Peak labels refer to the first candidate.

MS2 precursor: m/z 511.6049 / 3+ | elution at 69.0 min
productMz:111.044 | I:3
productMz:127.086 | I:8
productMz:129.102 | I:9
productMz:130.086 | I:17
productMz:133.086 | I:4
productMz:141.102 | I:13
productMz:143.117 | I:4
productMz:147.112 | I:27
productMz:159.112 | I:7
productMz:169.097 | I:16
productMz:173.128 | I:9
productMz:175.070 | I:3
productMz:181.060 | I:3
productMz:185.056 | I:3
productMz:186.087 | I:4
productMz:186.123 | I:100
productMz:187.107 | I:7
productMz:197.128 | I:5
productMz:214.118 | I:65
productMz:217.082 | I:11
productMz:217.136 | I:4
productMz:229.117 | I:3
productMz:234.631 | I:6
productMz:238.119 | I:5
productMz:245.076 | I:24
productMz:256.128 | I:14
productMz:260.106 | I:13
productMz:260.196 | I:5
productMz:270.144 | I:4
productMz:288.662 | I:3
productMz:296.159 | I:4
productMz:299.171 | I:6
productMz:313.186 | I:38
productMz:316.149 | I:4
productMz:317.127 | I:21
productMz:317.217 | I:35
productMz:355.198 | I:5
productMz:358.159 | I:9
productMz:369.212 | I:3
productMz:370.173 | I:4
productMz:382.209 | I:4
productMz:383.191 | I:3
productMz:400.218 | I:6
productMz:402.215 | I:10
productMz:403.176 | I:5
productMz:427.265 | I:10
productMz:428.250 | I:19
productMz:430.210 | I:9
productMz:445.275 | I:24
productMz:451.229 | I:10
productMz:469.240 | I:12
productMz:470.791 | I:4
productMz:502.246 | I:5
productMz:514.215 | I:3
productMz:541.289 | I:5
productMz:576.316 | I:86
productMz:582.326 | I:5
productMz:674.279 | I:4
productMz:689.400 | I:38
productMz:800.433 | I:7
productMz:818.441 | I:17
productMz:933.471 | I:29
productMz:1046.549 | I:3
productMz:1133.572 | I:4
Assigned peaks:
129.102 y1-H2O+
130.086 y1-NH3+
147.112 y1+
159.112 y3++
169.097 int. VS-H2O
175.070 int. SS
186.087 int. QG
186.123 a2+
187.107 int. VS
214.118 b2+
217.082 int. DE-CO
229.117 int. ID
245.076 int. DE
260.106 int. MQ
260.196 y2+
288.662 y5++
296.159 b3-NH3+
299.171 int. QGI
313.186 b3+
316.149 int. SID
317.127 int. MQG
317.217 y3+
358.159 int. IDE
382.209 b4-H2O+
383.191 b4-NH3+
400.218 b4+
427.265 y4-H2O+
428.250 y4-NH3+
430.210 int. IMQG
445.275 y4+
469.240 b5-H2O+
576.316 y5+
582.326 b6-H2O+
689.400 y6+
800.433 y7-H2O+
818.441 y7+
933.471 y8+
1046.549 y9+
Potential peptides:
1. NVVSSIDEIMQGIK (prob. 99%)
Chemical formula: C65H113N17O23S; Monoisotopic mass: 1531.7916 Da; Error: +0.8 ppm; Protein: N-alpha-acetyltransferase 35, NatC auxiliary subunit (MAK10, Q02197); Position in protein: 637-650; Observed mass: 1531.793 Da; Order taken from the database: N1-V2

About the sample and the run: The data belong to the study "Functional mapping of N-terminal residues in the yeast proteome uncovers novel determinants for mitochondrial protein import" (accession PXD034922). The material is from Saccharomyces cerevisiae. Conditions of this sample: strain: BY4741; material: cells; genotype: MAK3-protein A tagged; treatment: bait Mak3p (NatC); extract: IgG affinity purification of translating ribosomes (sel-TRAP). The digesting enzyme was trypsin. MS/MS on Q Exactive, fragmentation by HCD.